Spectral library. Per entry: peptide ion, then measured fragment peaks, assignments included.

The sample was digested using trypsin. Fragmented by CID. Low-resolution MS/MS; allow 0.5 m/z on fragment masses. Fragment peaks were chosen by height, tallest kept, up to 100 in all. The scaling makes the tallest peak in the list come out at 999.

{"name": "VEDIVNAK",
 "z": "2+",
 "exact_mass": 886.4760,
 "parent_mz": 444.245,
 "mz_array": [183.20, 201.18, 229.13, 230.11, 332.31, 344.24, 426.40, 429.20, 430.77, 431.39, 432.28, 435.23, 435.89, 457.16, 544.43, 545.40, 556.25, 659.39, 660.52, 788.44, 789.45],
 "intensity_array": [31, 180, 289, 13, 42, 58, 30, 30, 11, 120, 22, 67, 29, 39, 66, 11, 31, 999, 183, 62, 13],
 "assignment": ["", "a2 or y2-NH3", "b2", "", "y3", "b3", "", "a4", "", "y4", "y4 iso1", "prec-H2O²⁺", "", "b4", "y5", "y5 iso1", "b5", "y6", "y6 iso1", "y7", "y7 iso1"]}
Confidence: 99%

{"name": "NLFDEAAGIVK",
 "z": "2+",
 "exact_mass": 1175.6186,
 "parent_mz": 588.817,
 "mz_array": [183.15, 200.16, 211.10, 215.11, 228.12, 229.12, 243.21, 246.21, 330.30, 354.21, 358.23, 359.27, 375.19, 416.28, 456.41, 469.27, 474.39, 475.32, 476.41, 482.27, 487.33, 490.33, 504.05, 523.35, 524.35, 525.21, 526.53, 531.82, 536.26, 537.09, 539.26, 544.31, 545.41, 553.02, 553.77, 558.45, 559.26, 560.09, 561.26, 566.10, 567.20, 570.33, 571.37, 572.46, 573.68, 574.72, 575.67, 576.57, 578.43, 579.64, 580.42, 618.34, 619.40, 652.52, 655.46, 669.94, 670.63, 673.36, 687.49, 688.48, 689.83, 690.47, 694.50, 697.70, 703.72, 704.66, 708.79, 734.69, 735.49, 740.37, 741.07, 744.42, 746.51, 747.21, 748.13, 761.48, 784.61, 801.27, 802.51, 803.57, 818.59, 870.07, 914.62, 931.54, 932.62, 949.59, 950.63, 1030.69, 1031.75, 1072.67],
 "intensity_array": [15, 107, 11, 11, 82, 15, 14, 30, 11, 13, 11, 15, 139, 50, 11, 13, 15, 32, 10, 15, 57, 24, 14, 13, 46, 15, 12, 34, 13, 15, 13, 14, 24, 17, 12, 57, 10, 17, 10, 24, 13, 41, 116, 33, 18, 19, 14, 12, 20, 123, 65, 11, 21, 23, 15, 26, 19, 15, 68, 16, 13, 29, 14, 18, 369, 35, 14, 49, 15, 12, 47, 23, 35, 52, 11, 14, 13, 36, 371, 63, 13, 13, 35, 78, 16, 999, 192, 29, 12, 26],
 "assignment": ["", "a2", "", "", "b2", "", "", "y2", "", "", "", "", "b3", "y4", "", "", "", "y9²⁺", "", "", "y5", "b4", "", "", "", "", "", "y10²⁺", "", "", "", "", "", "", "", "y6", "y6 iso1", "", "", "", "", "", "", "", "", "", "", "", "", "prec-H2O²⁺", "", "", "b5", "", "", "", "", "", "y7", "y7 iso1", "", "b6", "", "", "", "", "", "", "", "", "", "b7-NH3", "", "", "", "", "", "", "y8", "y8 iso1", "", "", "b9-NH3", "", "", "y9", "y9 iso1", "b10", "b10 iso1", ""]}
Confidence: 99%

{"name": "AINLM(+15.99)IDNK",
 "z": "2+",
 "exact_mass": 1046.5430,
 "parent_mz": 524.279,
 "mz_array": [157.17, 185.14, 209.20, 226.23, 261.24, 262.40, 270.23, 299.22, 315.50, 323.22, 341.34, 354.63, 355.46, 358.18, 359.13, 375.13, 376.35, 377.22, 380.71, 412.41, 414.73, 415.49, 417.68, 422.31, 423.92, 430.84, 432.31, 433.02, 438.32, 445.49, 446.46, 454.31, 464.23, 469.77, 470.53, 472.20, 475.03, 478.39, 479.92, 483.73, 486.49, 488.78, 489.44, 490.48, 491.52, 492.97, 493.93, 498.64, 501.96, 502.94, 506.11, 507.01, 507.85, 509.60, 511.54, 513.01, 515.12, 515.91, 516.96, 517.96, 542.13, 559.27, 560.54, 591.54, 608.47, 636.38, 637.29, 655.42, 656.50, 660.71, 662.33, 671.42, 672.37, 673.34, 699.53, 708.64, 720.76, 724.55, 734.95, 745.76, 749.56, 750.44, 758.54, 759.43, 770.37, 785.57, 787.30, 787.99, 788.60, 846.44, 847.68, 862.88, 863.49, 864.50, 884.47, 901.77, 902.49, 903.74, 914.50, 987.43],
 "intensity_array": [86, 64, 22, 34, 166, 39, 20, 57, 21, 37, 35, 24, 26, 36, 38, 29, 228, 33, 36, 49, 231, 116, 23, 26, 218, 41, 247, 34, 28, 50, 52, 29, 31, 43, 21, 78, 26, 22, 38, 28, 21, 62, 249, 42, 22, 189, 27, 45, 96, 23, 233, 276, 82, 20, 49, 43, 772, 753, 27, 70, 21, 228, 41, 21, 29, 253, 31, 31, 24, 28, 21, 24, 198, 54, 23, 34, 26, 45, 26, 25, 261, 39, 35, 68, 31, 22, 207, 65, 56, 68, 22, 59, 999, 237, 22, 57, 49, 20, 22, 39],
 "assignment": ["a2", "b2", "", "", "y2", "", "", "b3", "", "", "", "", "", "", "", "", "y3", "y3 iso1", "", "b4", "", "", "", "", "", "", "y7²⁺", "", "", "", "", "", "", "", "", "", "", "", "", "", "", "", "y4", "y4 iso1", "", "", "", "", "", "", "", "", "", "", "", "", "prec-H2O²⁺", "", "", "", "", "b5", "", "", "", "y5", "y5 iso1", "b6-NH3", "", "", "", "", "b6", "b6 iso1", "", "", "", "", "", "", "y6", "y6 iso1", "", "", "", "", "b7", "", "", "", "", "", "y7", "y7 iso1", "b8-NH3", "", "", "", "", ""]}
Confidence: 99%

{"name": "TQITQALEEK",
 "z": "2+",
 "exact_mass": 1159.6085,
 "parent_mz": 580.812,
 "mz_array": [170.28, 195.12, 204.31, 230.21, 258.08, 275.21, 276.46, 278.95, 338.14, 343.31, 349.02, 358.00, 362.08, 379.34, 386.32, 388.49, 394.28, 395.00, 397.36, 399.36, 405.32, 407.38, 426.32, 444.37, 445.53, 446.55, 451.48, 452.22, 452.83, 460.37, 467.76, 471.81, 474.58, 475.88, 482.44, 484.01, 489.51, 499.54, 509.65, 514.38, 518.27, 519.53, 521.45, 524.85, 528.87, 530.50, 535.27, 536.20, 537.45, 544.19, 545.66, 546.64, 548.59, 549.27, 550.38, 552.72, 554.53, 555.19, 562.38, 563.22, 564.01, 564.67, 568.53, 571.65, 572.63, 574.46, 593.59, 626.60, 638.33, 643.36, 673.35, 687.63, 701.61, 704.57, 706.68, 717.45, 718.59, 756.41, 757.52, 773.77, 790.73, 792.27, 816.58, 818.49, 819.52, 850.28, 863.67, 885.15, 886.57, 908.53, 913.57, 929.57, 931.53, 932.65, 933.78, 945.72, 963.69, 996.93, 1014.95, 1061.54],
 "intensity_array": [47, 95, 58, 378, 70, 37, 48, 215, 40, 163, 44, 43, 62, 34, 84, 75, 145, 59, 56, 69, 138, 41, 42, 137, 124, 63, 36, 37, 105, 56, 56, 40, 100, 81, 39, 37, 38, 157, 198, 45, 94, 40, 65, 97, 34, 56, 85, 85, 61, 97, 75, 81, 110, 83, 162, 112, 128, 90, 466, 804, 287, 62, 86, 893, 431, 153, 43, 90, 52, 45, 42, 65, 57, 119, 61, 92, 45, 210, 70, 79, 181, 52, 58, 891, 341, 45, 129, 62, 86, 61, 41, 42, 999, 426, 239, 150, 39, 35, 109, 37],
 "assignment": ["", "", "", "b2", "", "", "", "", "", "b3", "", "", "", "", "", "", "", "", "", "", "y3", "", "b4-H2O", "b4", "", "", "", "", "", "", "", "", "", "", "", "", "", "", "", "", "y4", "", "", "", "", "", "", "", "", "", "", "", "", "", "", "", "", "", "", "", "", "", "", "prec-H2O²⁺", "", "", "", "", "", "b6", "", "", "", "", "", "y6", "y6 iso1", "b7", "b7 iso1", "", "", "", "", "y7", "y7 iso1", "", "", "", "", "", "y8-H2O", "", "y8", "y8 iso1", "", "", "", "", "", ""]}
Confidence: 99%